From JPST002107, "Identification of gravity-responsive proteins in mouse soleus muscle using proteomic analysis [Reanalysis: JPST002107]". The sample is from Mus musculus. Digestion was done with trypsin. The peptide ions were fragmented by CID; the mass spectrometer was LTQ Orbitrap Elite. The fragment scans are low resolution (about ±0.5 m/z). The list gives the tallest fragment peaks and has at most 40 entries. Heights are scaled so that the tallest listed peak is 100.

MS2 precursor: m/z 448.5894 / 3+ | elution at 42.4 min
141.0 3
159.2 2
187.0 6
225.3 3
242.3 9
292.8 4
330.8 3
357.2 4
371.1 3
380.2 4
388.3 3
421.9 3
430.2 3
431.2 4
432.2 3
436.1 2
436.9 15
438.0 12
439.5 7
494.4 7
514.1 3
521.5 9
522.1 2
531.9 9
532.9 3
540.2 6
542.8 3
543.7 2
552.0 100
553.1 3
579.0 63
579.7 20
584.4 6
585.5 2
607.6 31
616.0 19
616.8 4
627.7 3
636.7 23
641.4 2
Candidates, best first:
  LQDLVDKLQTK[Carbamyl] 0.45
  LQDLVDK[Carbamyl]LQTK 0.05
  another sequence or form 0.50
Same sequence; the site is what is uncertain.
Measured neutral mass: 1342.746 Da
Annotated peaks (top candidate):
330.8 → y5++
388.3 → y6++
494.4 → y8++
552.0 → y9++
616.0 → y10++
242.3 → b2+
357.2 → b3+